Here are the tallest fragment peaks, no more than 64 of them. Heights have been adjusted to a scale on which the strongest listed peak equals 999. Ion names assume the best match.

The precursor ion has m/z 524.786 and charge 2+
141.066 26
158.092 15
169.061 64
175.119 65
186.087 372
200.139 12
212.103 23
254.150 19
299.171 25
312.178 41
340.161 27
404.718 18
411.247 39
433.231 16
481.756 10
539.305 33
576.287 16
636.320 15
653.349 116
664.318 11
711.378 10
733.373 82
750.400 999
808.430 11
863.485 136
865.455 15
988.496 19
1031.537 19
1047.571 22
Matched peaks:
175.119 → y1 +R
863.485 → y7
186.087 → b2 +AN
169.061 → b2-NH3
158.092 → a2
First choice: ANNGRFTLR [high, 90%]
Modified residues: none
Bond coverage: 2 of 8
Source protein: Proto-oncogene vav (Vav1, P27870)
Protein's organism: Mus musculus
Observed mass: 1047.557 Da
Order not fixed by the main ion series: A1-N2, N3-L8

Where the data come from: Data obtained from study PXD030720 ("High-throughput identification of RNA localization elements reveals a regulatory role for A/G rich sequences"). The sample was prepared from Mus musculus. Experimental condition: material: RNA pull-down eluate from differentiated neuronal cell lysate; extract: desthiobiotinylated RNA affinity purification. Digestion: trypsin. For these measurements the instrument was Q Exactive HF. These are deconvoluted peaks, so an ion of higher charge, the precursor included, can appear at its 1+ m/z.